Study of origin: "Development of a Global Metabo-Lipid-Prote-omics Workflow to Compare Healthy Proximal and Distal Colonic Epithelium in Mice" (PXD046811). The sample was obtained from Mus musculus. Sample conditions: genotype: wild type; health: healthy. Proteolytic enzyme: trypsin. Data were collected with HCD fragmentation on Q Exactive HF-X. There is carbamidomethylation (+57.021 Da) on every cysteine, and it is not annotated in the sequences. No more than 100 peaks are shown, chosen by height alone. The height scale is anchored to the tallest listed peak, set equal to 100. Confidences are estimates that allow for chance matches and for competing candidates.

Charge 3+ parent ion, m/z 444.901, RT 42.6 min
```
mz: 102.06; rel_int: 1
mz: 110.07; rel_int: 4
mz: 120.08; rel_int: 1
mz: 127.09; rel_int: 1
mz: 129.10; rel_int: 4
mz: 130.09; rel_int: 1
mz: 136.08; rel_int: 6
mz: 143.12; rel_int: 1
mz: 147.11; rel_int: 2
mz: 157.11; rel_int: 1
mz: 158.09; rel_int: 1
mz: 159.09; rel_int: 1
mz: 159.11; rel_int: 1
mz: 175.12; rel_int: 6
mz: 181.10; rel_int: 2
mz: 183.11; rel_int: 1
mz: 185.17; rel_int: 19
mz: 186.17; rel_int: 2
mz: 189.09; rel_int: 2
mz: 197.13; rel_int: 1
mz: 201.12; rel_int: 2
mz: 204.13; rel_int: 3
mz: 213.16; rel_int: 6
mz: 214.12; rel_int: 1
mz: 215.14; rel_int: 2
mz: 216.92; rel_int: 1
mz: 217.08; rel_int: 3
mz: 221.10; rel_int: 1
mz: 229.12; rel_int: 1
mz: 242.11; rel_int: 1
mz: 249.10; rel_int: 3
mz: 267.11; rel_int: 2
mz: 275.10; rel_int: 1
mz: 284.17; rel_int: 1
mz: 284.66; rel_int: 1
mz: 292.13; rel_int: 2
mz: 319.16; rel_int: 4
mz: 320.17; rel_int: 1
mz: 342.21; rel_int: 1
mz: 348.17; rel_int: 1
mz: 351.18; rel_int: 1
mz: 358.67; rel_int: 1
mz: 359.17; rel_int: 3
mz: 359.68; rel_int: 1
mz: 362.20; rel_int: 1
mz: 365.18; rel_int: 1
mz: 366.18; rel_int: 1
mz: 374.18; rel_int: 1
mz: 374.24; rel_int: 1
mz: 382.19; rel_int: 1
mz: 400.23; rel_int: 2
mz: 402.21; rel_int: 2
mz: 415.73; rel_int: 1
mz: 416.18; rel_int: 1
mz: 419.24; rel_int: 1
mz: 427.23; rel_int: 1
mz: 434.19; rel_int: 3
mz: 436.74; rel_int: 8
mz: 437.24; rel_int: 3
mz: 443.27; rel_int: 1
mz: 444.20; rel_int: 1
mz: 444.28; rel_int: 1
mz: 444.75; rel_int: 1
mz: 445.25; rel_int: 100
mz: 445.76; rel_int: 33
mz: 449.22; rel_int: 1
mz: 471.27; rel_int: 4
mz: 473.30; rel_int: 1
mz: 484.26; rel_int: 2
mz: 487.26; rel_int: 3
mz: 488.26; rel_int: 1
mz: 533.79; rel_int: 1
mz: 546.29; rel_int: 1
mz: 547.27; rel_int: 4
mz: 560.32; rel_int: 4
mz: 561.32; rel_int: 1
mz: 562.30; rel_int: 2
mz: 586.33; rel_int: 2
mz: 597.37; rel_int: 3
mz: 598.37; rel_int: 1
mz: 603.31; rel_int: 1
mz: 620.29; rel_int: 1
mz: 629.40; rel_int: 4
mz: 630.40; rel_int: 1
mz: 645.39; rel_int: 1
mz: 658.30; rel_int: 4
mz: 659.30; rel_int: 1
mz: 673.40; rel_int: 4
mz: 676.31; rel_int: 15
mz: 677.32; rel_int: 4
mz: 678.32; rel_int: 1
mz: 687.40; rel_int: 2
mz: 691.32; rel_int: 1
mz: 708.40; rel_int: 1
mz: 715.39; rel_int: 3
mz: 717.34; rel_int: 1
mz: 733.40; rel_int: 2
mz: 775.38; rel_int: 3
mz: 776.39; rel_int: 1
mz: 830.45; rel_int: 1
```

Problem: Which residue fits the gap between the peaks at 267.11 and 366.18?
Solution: It works out to 99.07, which fits valine (V) (residue mass 99.07).

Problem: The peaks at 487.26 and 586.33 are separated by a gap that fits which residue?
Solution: A difference of 99.07 is observed; it matches valine (V), residue mass 99.07.

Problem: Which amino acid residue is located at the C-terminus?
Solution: It is arginine (R).

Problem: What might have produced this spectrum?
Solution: EHVPFHVSPGAR - firm, 99%

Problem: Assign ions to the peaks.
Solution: 175.12 [y1] | 110.07 [imm. H] | 487.26 [y5] | 249.10 [b2-H2O] | 586.33 [y6] | 484.26 [y9^2+] | 400.23 [y4] | 267.11 [b2] | 362.20 [y7^2+] | 158.09 [y1-NH3] | 348.17 [b3-H2O] | 157.11 [y1-H2O] | 366.18 [b3] | 284.66 [y6-H2O^2+] | 120.08 [imm. F] | 488.26 [y5 isotope] | 533.79 [y10^2+] | 102.06 [a1] | 374.18 [b6^2+] | 365.18 [b6-H2O^2+]

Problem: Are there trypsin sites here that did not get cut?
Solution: No site was missed.